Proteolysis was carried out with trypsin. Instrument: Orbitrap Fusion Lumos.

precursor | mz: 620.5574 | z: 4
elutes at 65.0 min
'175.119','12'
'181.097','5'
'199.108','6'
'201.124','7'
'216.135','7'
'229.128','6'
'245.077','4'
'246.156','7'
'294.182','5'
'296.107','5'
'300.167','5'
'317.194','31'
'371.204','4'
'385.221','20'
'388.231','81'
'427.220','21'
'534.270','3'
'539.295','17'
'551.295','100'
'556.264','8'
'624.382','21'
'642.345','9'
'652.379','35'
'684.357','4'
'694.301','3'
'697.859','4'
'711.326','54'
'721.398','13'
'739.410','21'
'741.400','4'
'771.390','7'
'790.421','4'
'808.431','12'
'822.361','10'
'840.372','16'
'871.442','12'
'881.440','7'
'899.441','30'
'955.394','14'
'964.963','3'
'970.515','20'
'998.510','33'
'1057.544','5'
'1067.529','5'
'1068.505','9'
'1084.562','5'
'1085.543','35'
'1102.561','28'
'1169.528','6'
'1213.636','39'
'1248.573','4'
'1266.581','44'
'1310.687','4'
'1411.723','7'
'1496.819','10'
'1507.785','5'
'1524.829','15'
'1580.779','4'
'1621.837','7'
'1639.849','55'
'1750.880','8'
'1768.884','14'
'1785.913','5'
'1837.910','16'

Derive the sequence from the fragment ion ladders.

In neutral form, the 4+ precursor at m/z 620.5574 has a mass of 2478.200 Da.

y series, C-terminal end first, starting from the mass of water plus a proton (19.018):
y1 175.119: +156.101 = R
y2 246.156: +71.037 = A
y3 317.194: +71.038 = A
y4 388.231: +71.037 = A
y5 551.295: +163.064 = Y
y6 711.326: +160.031 = C(+57.02)
y7 840.372: +129.046 = E
y8 955.394: +115.022 = D
y10 1169.528: +214.134 = a gap consistent with L/I + T
y11 1266.581: +97.053 = P
y(n) 1580.779: +314.198 = a stretch of undetermined residues
Step from the final y ion to the whole peptide (MH+): 898.43 = a stretch of undetermined residues

We read the b series from the N-terminus, starting from a proton (1.007):
b(n) 385.221: +384.214 = a stretch of undetermined residues
b(n) 539.295: +154.074 = a gap consistent with G + P
b(n) 652.379: +113.084 = L/I
b(n) 739.410: +87.031 = S
b(n) 899.441: +160.031 = C(+57.02)
b(n) 998.510: +99.069 = V
b(n) 1085.543: +87.033 = S
b(n) 1213.636: +128.093 = K
b(n) 1310.687: +97.051 = P
b(n) 1524.829: +214.142 = a gap consistent with L/I + T
b(n) 1639.849: +115.020 = D
b(n) 1768.884: +129.035 = E

What the steps support is (384.214 Da)(154.074 Da)LSC(+57.02)VSKP(214.142 Da)DEC(+57.02)YAAAR; they leave the rest open. Read L as L or I.

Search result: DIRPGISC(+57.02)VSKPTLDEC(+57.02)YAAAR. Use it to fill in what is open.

384.214 Da is DIR, whose residues add up to 384.212.
154.074 Da is PG, whose residues add up to 154.074.
214.142 Da is TL, whose residues add up to 214.132.
Calculated mass 2478.200 Da; observed 2478.200 Da.

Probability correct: 99%
Fragment assignments: y5 at 551.295 | y4 at 388.231 | b15 at 1639.849 | y6 at 711.326 | y11 at 1266.581 | b11 at 1213.636 | b10 at 1085.543 | b6 at 652.379 | b9 at 998.510 | y3 at 317.194 | b8 at 899.441 | internal PTLD at 427.220 | b7 at 739.410 | a6 at 624.382 | a9 at 970.515 | b3 at 385.221 | b5 at 539.295 | y7 at 840.372 | b14 at 1524.829 | y8 at 955.394 | b16 at 1768.884 | b7-H2O at 721.398 | y1 at 175.119 | a8 at 871.442 | y7-H2O at 822.361 | a14 at 1496.819 | internal PTLDE at 556.264 | b16-H2O at 1750.880 | internal SK at 216.135 | y2 at 246.156 | a2 at 201.124 | b15-H2O at 1621.837 | y2-NH3 at 229.128 | internal PT at 199.108 | y10 at 1169.528 | a10 at 1057.544 | b10-H2O at 1067.529 | b14-NH3 at 1507.785 | internal PT-H2O at 181.097 | y3-NH3 at 300.167 | internal DE at 245.077 | b13-NH3++ at 697.859 | y14 at 1580.779 | b12 at 1310.687 | y11-H2O at 1248.573 | y4-NH3 at 371.204 | y6-NH3 at 694.301 | y5-NH3 at 534.270 | b17++ at 964.963